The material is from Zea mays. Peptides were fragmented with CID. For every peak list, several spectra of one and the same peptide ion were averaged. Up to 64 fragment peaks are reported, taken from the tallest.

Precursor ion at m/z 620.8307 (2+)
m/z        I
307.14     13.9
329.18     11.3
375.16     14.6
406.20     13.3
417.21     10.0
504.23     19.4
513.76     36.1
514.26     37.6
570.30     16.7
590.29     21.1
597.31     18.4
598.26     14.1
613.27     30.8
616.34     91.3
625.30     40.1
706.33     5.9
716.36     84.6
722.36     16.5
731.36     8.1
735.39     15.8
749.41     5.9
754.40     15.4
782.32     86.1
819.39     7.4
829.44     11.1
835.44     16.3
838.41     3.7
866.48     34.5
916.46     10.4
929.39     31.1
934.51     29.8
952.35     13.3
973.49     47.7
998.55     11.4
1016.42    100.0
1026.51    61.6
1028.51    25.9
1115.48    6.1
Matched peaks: y5 = 616.34 | y8 = 1026.51 | b5 = 625.30 | y8^2 13C = 514.26 | y8^2 = 513.76 | y7 = 866.48 | b8 = 934.51 | a5 = 597.31 | y9^2 = 570.30 | b6 = 722.36 | b7 = 835.44 | b3 = 375.16 | y2 = 307.14 | y3 = 406.20
Best hit: TIC[Carbamidomethyl]LHPLVC[Carbamidomethyl]K, high, 99%
Modifications: carbamidomethylation on C3 and carbamidomethylation on C9; Chemical formula: C54H93N15O14S2; Share of listed intensity explained: 42%; Taxon: Zea mays